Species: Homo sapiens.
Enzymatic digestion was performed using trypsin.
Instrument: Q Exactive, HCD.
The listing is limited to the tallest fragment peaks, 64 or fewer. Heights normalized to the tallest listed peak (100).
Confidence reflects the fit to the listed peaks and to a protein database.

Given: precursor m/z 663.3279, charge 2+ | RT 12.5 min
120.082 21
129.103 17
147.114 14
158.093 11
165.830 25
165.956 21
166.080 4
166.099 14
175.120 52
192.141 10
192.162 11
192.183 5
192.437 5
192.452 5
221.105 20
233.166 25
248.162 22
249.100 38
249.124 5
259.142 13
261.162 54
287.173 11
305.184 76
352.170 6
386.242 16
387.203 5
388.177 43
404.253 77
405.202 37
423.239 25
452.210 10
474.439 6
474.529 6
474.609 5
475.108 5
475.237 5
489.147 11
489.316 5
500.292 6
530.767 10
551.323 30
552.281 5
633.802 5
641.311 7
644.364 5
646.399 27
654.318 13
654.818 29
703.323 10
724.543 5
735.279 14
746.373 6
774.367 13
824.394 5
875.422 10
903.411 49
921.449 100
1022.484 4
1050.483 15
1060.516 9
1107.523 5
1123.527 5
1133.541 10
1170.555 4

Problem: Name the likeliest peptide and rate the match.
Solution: [Gln->pyro-Glu]-QHRPSNAEFTR
Confidence: 99%

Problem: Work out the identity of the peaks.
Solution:
921.449	y8
175.120	y1
903.411	b8
388.177	b3-NH3
249.100	b2
405.202	b3
654.818	precursor-NH3^2+
423.239	y3
120.082	immonium F
221.105	a2
1050.483	b9
654.318	precursor-H2O^2+
259.142	y2-NH3
774.367	b7
158.093	y1-NH3
452.210	b8^2+
875.422	a8
530.767	y9-NH3^2+
1060.516	y9-NH3
352.170	b6^2+
746.373	a7
824.394	y7
249.124	internal-FT
552.281	y4
1022.484	a9

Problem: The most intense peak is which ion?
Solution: The ion observed at m/z 921.449 is y8. It represents the last 8 residues (PSNAEFTR), charge 1+.

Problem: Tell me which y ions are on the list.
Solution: y1, y3, y4, y7 and y8.

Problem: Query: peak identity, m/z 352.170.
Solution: The identity of the m/z 352.170 peak is b6^2+: the first 6 residues (QHRPSN), charge 2+.